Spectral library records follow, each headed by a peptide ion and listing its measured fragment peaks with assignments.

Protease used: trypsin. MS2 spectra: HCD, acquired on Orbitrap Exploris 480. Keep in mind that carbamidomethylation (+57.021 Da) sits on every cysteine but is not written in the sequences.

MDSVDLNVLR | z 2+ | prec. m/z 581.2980
(1030.542) 4677 [y9]
(915.519) 9680 [y8]
(835.437) 1383
(729.420) 10000 [y6]
(713.435) 2360
(705.693) 1599
(616.679) 1403
(614.394) 3732 [y5]
(566.364) 2312
(501.318) 1700
(334.105) 2222 [b3]
(247.073) 5117 [b2]
(233.162) 2022
(219.078) 2158 [a2]
(213.157) 2006 [int. VL]
(201.122) 3342
(201.066) 1723
(187.107) 2276 [int. SV]
(185.163) 2252 [int. VL-CO]
(175.118) 6193 [y1]
(159.112) 4196 [int. SV-CO]
(157.133) 1700
(147.112) 2357
(143.117) 2365
(139.046) 1491
(136.075) 5128
(129.102) 2944
(127.904) 1395
(120.080) 5788
Est. probability: 99%

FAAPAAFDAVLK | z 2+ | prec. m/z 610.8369
(1002.557) 1533 [y10]
(944.481) 927
(943.490) 2874
(932.525) 2355
(931.507) 5322 [y9]
(914.522) 980
(842.440) 1855
(834.469) 3374 [y8]
(763.428) 3721 [y7]
(743.362) 5391
(726.346) 1404
(692.389) 1682 [y6]
(672.332) 1925
(629.320) 1722
(592.800) 856
(573.266) 972 [int. PAAFDA]
(546.257) 621
(545.325) 831 [y5]
(502.225) 933 [int. PAAFD]
(501.780) 1342 [y10²⁺]
(466.262) 8140 [y9²⁺]
(456.221) 663
(430.299) 797 [y4]
(413.217) 971
(395.223) 1298
(387.202) 687 [b4]
(360.154) 1853
(349.148) 825
(332.161) 723
(290.148) 1841 [b3]
(277.118) 710
(260.199) 836 [y2]
(259.106) 950
(254.148) 746
(249.122) 4731
(248.159) 1747
(240.133) 1753 [int. AAP]
(231.112) 2483
(219.111) 10000 [b2]
(201.122) 1155
(191.116) 4790 [a2]
(183.113) 585
(178.276) 588
(175.117) 704
(173.128) 2443
(169.096) 2607 [int. AP]
(157.132) 670
(147.112) 2423 [y1]
(141.101) 2012 [int. AP-CO]
(136.075) 1170
(129.102) 1935 [y1-H2O]
(120.080) 8916 [imm. F]
Est. probability: 99%

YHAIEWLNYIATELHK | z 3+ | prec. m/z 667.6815
(1271.655) 976
(1242.652) 761
(1191.572) 1182
(1190.539) 1175 [b9]
(1131.548) 1521
(1130.563) 3577
(1129.559) 2024
(1089.568) 909
(1088.584) 1936 [y9]
(1027.495) 4336 [b8]
(983.483) 3057
(982.488) 2363
(976.541) 870
(974.519) 1693 [y8]
(914.447) 1650
(913.445) 1204 [b7]
(885.436) 1210
(884.411) 2769
(883.421) 2061
(865.460) 1547
(864.458) 791
(811.463) 4294 [y7]
(800.367) 4485 [b6]
(784.399) 905
(772.354) 927
(770.338) 1595
(763.880) 2278
(763.381) 1653
(698.376) 8052 [y6]
(655.312) 1329
(630.371) 794
(627.340) 2573 [y5]
(614.292) 1761 [b5]
(596.279) 1199 [b5-H2O]
(552.278) 1161
(544.275) 1256
(516.279) 1110
(485.249) 1072 [b4]
(441.219) 1653
(400.686) 945 [b6²⁺]
(397.205) 1517
(372.164) 2549 [b3]
(369.209) 1108
(361.114) 1694
(314.173) 1051 [y5²⁺]
(301.125) 3354 [b2]
(284.170) 2517 [y2]
(284.121) 3560
(250.118) 878
(247.073) 1004
(228.133) 1002 [int. LN]
(219.077) 5020
(217.135) 1444
(213.084) 1367
(185.127) 768 [int. AI]
(175.117) 1379
(171.075) 3499
(159.091) 2097 [imm. W]
(147.111) 895 [y1]
(136.075) 10000 [imm. Y]
(136.062) 896
(130.064) 1790
(129.101) 1085 [y1-H2O]
(120.080) 5132
Est. probability: 99%

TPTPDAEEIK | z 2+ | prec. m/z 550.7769
(999.478) 445
(938.410) 2251
(902.436) 2942 [y8]
(892.392) 403
(841.331) 789
(813.343) 396
(801.391) 9512 [y7]
(791.345) 10000
(773.326) 556
(720.310) 2812
(704.340) 1332 [y6]
(702.285) 651
(659.324) 392
(655.278) 822
(643.245) 426
(640.324) 812
(591.268) 2357
(589.316) 1406 [y5]
(588.268) 2266
(579.255) 586
(542.196) 1464
(541.771) 1199 [parent-H2O²⁺]
(533.210) 501
(520.235) 417
(518.274) 533 [y4]
(500.744) 692
(500.251) 1558 [y9²⁺]
(490.218) 1179
(451.724) 1176 [y8²⁺]
(443.211) 562 [y8-NH3²⁺]
(442.718) 1532 [y8-H2O²⁺]
(437.198) 468
(407.187) 433
(401.200) 3562 [y7²⁺]
(382.169) 557
(371.186) 493
(326.169) 392
(311.135) 2081
(307.157) 587
(306.154) 445
(304.156) 663
(300.152) 1263 [b3]
(283.141) 6055
(260.194) 1556 [y2]
(256.125) 552
(242.147) 512
(215.135) 618
(213.085) 422 [int. PD]
(201.120) 461
(199.106) 5562 [b2]
(191.115) 399
(181.095) 472 [b2-H2O]
(175.117) 1368
(171.111) 4246 [a2]
(171.094) 393
(156.075) 479
(155.079) 429
(153.100) 526
(147.111) 2048 [y1]
(145.095) 473
(136.074) 6987
(130.085) 978 [y1-NH3]
(129.101) 1852 [y1-H2O]
(120.080) 2737
Est. probability: 99%